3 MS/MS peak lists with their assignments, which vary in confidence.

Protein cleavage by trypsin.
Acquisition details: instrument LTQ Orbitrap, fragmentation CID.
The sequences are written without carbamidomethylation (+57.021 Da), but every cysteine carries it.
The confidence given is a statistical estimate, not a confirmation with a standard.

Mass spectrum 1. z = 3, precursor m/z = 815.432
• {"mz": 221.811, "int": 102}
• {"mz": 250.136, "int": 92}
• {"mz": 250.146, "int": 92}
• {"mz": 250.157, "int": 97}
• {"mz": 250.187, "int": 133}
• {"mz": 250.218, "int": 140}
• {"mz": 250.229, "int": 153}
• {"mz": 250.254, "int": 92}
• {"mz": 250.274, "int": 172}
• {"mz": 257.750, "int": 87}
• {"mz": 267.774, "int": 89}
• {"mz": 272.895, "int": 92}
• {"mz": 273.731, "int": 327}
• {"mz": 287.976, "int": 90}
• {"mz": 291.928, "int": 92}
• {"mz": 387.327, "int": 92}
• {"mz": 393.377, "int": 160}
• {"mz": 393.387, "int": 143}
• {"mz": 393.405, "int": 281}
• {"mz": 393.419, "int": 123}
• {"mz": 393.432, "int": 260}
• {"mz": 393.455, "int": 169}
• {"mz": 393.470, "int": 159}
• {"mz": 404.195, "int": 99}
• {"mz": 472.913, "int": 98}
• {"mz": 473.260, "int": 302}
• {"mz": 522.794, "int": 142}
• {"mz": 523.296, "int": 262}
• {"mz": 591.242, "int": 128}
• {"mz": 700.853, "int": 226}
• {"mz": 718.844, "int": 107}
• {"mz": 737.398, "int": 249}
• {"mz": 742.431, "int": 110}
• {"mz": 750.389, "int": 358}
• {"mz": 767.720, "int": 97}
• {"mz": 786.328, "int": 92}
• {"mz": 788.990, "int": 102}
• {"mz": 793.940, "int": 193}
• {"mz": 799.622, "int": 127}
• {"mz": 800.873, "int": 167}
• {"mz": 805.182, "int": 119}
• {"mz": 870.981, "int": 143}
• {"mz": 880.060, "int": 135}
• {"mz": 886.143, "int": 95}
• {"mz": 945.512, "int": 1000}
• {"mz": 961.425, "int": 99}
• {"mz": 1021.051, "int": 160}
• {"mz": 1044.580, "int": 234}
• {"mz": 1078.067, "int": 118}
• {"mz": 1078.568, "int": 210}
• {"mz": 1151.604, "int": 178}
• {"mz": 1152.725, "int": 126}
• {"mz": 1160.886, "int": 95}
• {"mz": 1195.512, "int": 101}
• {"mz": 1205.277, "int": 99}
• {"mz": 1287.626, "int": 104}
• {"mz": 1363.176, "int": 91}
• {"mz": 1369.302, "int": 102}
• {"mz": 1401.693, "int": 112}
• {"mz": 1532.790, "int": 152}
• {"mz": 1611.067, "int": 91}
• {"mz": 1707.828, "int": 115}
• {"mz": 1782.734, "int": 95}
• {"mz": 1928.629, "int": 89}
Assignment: [+43.0058]-VFDGELQEGGVLIVPQNFAVAAK (30%); else something unlisted (70%)
Observed mass: 2443.274 Da
Explained peaks: y9 945.51; y9++ 473.26; y10 1044.58; y21++ M+1 1078.57; y22++ 1151.60; y17++ 870.98; y10++ 522.79; b5 591.24; y21++ 1078.07; y15++ 742.43; b12 1287.63; b8 961.43

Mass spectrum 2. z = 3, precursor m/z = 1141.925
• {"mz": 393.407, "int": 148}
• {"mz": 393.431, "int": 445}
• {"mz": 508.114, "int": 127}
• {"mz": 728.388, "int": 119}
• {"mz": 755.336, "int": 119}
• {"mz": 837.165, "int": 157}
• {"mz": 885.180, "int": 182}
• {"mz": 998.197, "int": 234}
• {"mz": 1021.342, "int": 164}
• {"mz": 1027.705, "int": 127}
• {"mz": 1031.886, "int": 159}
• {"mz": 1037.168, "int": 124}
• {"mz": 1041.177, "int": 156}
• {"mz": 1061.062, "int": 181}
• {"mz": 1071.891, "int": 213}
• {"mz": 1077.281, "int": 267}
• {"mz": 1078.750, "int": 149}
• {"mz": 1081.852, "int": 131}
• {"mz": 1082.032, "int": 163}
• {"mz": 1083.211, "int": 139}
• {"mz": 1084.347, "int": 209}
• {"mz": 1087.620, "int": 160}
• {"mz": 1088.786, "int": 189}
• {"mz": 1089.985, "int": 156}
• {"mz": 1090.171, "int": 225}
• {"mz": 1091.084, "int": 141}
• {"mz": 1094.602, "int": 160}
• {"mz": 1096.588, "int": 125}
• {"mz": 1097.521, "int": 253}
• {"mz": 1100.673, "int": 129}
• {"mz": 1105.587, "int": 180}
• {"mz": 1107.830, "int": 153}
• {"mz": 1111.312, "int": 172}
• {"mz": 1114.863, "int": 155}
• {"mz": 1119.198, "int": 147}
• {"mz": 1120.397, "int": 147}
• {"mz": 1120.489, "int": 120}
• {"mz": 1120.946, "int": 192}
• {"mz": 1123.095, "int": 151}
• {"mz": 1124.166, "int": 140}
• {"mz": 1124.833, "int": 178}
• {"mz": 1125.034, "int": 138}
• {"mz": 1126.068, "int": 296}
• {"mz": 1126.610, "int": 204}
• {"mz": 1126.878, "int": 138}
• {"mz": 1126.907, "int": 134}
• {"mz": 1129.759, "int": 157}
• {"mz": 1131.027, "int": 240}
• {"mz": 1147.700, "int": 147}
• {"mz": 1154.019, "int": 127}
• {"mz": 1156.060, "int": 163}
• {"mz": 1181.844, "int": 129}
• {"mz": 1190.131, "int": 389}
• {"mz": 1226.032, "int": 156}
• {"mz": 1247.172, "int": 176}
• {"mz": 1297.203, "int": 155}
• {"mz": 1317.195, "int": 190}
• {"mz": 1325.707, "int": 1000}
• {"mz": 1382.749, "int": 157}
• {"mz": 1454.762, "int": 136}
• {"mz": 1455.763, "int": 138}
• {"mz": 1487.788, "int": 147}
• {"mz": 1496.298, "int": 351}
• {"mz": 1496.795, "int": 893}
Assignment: TNDTPMIGTLAGANSLLNALPEEVIQHTFNLK at M+1 (25%); else TNDTPMIGTLAGANSLLNALPEEVIQ[+0.9840]HTFNLK (15%); else TNDTPMIGTLAGANSLLNALPEEVIQHTFN[+0.9840]LK (15%); else something unlisted (45%)
Observed mass: 3422.753 Da (M+1 peak)
Explained peaks for the first candidate: y25++ 1325.71; y28++ M+1 1496.80; y22++ 1190.13; y28++ 1496.30; b11-H2O 1097.52; y25-NH3++ 1317.20; y24++ 1297.20; y28-NH3++ 1487.79; y12 M+1 1455.76; y12 1454.76; b7-H2O 755.34

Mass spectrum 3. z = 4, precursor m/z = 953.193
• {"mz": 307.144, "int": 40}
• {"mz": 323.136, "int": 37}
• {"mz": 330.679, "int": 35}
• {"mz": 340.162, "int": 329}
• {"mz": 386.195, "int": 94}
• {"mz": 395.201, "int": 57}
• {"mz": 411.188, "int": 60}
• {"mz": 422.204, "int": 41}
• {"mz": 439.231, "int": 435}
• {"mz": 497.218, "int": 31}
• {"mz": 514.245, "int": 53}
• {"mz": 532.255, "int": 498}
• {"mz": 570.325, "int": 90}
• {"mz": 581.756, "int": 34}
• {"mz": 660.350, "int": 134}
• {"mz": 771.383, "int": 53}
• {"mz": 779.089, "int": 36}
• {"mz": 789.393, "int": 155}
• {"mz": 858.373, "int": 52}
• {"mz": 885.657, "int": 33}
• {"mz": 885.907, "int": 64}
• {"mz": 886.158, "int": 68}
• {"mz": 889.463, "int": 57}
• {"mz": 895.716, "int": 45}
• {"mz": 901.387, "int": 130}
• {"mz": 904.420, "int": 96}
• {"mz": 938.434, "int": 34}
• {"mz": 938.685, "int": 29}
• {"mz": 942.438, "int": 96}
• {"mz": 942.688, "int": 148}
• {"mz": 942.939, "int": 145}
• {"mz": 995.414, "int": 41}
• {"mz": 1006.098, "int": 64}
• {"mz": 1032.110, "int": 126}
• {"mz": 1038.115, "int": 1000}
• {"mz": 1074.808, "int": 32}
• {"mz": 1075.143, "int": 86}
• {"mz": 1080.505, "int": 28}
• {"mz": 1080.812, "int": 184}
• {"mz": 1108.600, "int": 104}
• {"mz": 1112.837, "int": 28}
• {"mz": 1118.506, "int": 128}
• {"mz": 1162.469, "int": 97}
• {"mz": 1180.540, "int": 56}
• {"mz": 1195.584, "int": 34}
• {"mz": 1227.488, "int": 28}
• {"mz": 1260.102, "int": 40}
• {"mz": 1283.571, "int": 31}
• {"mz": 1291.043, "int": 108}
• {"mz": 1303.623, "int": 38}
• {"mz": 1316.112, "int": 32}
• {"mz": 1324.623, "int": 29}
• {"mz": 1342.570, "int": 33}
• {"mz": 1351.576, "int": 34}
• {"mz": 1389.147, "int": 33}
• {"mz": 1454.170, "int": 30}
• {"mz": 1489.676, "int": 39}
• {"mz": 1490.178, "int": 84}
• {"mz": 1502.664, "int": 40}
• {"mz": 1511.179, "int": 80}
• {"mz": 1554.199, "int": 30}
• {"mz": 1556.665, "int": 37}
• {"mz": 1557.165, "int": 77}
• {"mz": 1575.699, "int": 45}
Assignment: [+43.0058]-GGLSVIKPPTDEQQQRPQEEEEEEEDEKPQCK (60%); else something unlisted (40%)
Observed mass: 3808.743 Da
Explained peaks: y25+++ 1038.12; y4 532.26; b5-H2O 439.23; b4-H2O 340.16; y26+++ 1080.81; y6 789.39; y5 660.35; y21+++ 901.39; y27+++ 1118.51; b11 1108.60; y7 904.42; y6-H2O++ 386.20; b6 570.33; b26++ 1511.18; y25++ M+1 1557.17; y29++++ M+2 886.16; y29++++ M+1 885.91; internal PPTD 411.19; y6++ 395.20; b16++ 889.46; y29+++ 1180.54; y6-H2O 771.38; y4-H2O 514.25; y20+++ 858.37; b27++ 1575.70; y2 307.14; b22++ 1260.10; b26-NH3++ 1502.66; y25++ 1556.67; y5++ 330.68; b21++ 1195.58; y9++ 581.76; y21++ 1351.58; b24++ 1389.15; y29++++ 885.66; y21-H2O++ 1342.57; b23-NH3++ 1316.11; b23++ 1324.62